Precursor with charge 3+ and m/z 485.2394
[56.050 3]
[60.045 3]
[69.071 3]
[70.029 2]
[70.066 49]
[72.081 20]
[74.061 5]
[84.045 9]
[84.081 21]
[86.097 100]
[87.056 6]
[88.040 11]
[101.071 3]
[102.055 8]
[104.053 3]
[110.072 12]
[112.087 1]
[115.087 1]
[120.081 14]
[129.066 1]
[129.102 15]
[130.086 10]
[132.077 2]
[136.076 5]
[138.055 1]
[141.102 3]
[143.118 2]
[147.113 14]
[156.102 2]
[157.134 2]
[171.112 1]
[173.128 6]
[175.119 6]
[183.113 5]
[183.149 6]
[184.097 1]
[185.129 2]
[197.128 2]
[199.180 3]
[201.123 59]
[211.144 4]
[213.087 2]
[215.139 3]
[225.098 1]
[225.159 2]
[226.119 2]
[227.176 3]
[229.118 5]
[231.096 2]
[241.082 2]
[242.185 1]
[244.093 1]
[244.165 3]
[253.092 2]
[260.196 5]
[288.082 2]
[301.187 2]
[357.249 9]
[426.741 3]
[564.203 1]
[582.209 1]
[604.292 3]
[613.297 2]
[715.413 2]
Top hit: DLEEDHAC(pam)IPIK
Posterior probability: 99%
Modifications: propionamide on C8
Formula: C62H100N16O22S
Theoretical neutral mass: 1452.6919 Da
Cleavages seen: 6 of 11
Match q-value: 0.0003
Species: Homo sapiens
Neutral mass: 1452.696 Da
Interpreted peaks:
- 147.113: y1
- 74.061: y1^2
- 260.196: y2
- 357.249: y3
- 715.413: y6
- 426.741: y7^2
- 613.297: y10^2
- 229.118: b2
- 129.102: y1-H2O
- 130.086: y1-NH3
- 242.185: y2-H2O
- 604.292: y10-H2O^2
- 88.040: a1
- 201.123: a2
- 183.149: int(IP-CO)
- 211.144: int(IP)
- 225.098: int(DH-CO)
- 253.092: int(DH)
- 70.066: imm(P)
- 84.045: imm(E-H2O)
- 84.081: imm(K-NH3)
- 86.097: imm(L/I)
- 102.055: imm(E)
- 110.072: imm(H)

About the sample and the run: Sample from Homo sapiens. Proteolytic enzyme: trypsin. Acquired on Q Exactive HF with HCD.